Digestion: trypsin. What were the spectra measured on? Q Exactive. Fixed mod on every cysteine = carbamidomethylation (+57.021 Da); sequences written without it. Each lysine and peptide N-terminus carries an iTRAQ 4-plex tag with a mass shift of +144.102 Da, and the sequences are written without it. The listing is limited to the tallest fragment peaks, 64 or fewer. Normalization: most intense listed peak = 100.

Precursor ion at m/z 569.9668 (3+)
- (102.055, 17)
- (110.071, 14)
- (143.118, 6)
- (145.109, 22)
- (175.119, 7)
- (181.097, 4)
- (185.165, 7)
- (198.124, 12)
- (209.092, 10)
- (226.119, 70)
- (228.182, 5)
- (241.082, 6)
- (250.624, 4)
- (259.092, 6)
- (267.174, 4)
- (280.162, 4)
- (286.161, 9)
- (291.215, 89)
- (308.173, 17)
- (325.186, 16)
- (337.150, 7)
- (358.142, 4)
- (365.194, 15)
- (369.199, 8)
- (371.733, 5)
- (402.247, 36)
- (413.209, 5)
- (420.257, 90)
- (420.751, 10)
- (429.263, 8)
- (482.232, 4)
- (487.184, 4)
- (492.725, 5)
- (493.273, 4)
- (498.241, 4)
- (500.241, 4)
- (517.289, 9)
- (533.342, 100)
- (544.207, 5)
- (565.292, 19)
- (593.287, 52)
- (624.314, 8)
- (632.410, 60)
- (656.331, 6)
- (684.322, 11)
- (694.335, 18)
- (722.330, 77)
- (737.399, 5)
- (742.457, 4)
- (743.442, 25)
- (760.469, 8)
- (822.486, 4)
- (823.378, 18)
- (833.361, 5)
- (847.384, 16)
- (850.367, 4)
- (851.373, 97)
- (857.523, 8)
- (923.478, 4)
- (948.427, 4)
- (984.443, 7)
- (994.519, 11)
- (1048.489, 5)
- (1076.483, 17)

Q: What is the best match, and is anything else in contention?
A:
* YGPMEEPQVIEK | 99%

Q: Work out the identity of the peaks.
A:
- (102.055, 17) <immonium E>
- (110.071, 14) <none>
- (143.118, 6) <none>
- (145.109, 22) <tag ion>
- (175.119, 7) <none>
- (181.097, 4) <none>
- (185.165, 7) <none>
- (198.124, 12) <int. PQ-CO>
- (209.092, 10) <none>
- (226.119, 70) <int. PQ>
- (228.182, 5) <none>
- (241.082, 6) <int. EE-H2O>
- (250.624, 4) <none>
- (259.092, 6) <int. EE>
- (267.174, 4) <y3++>
- (280.162, 4) <none>
- (286.161, 9) <none>
- (291.215, 89) <y1>
- (308.173, 17) <b1>
- (325.186, 16) <int. PQV>
- (337.150, 7) <none>
- (358.142, 4) <int. PME>
- (365.194, 15) <b2>
- (369.199, 8) <none>
- (371.733, 5) <y5-H2O++>
- (402.247, 36) <y2-H2O>
- (413.209, 5) <none>
- (420.257, 90) <y2>
- (420.751, 10) <y6-NH3++>
- (429.263, 8) <y6++>
- (482.232, 4) <none>
- (487.184, 4) <int. PMEE>
- (492.725, 5) <none>
- (493.273, 4) <none>
- (498.241, 4) <none>
- (500.241, 4) <none>
- (517.289, 9) <none>
- (533.342, 100) <y3>
- (544.207, 5) <none>
- (565.292, 19) <a4>
- (593.287, 52) <b4>
- (624.314, 8) <none>
- (632.410, 60) <y4>
- (656.331, 6) <none>
- (684.322, 11) <none>
- (694.335, 18) <a5>
- (722.330, 77) <b5>
- (737.399, 5) <none>
- (742.457, 4) <y5-H2O>
- (743.442, 25) <y5-NH3>
- (760.469, 8) <y5>
- (822.486, 4) <none>
- (823.378, 18) <a6>
- (833.361, 5) <b6-H2O>
- (847.384, 16) <none>
- (850.367, 4) <none>
- (851.373, 97) <b6>
- (857.523, 8) <y6>
- (923.478, 4) <none>
- (948.427, 4) <b7>
- (984.443, 7) <none>
- (994.519, 11) <none>
- (1048.489, 5) <a8>
- (1076.483, 17) <b8>

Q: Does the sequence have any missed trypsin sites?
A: It has none.

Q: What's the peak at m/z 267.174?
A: For m/z 267.174, the assignment is y3++: the last 3 residues (IEK), charge 2+.

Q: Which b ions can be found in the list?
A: b1, b2, b4, b5, b6, b7 and b8.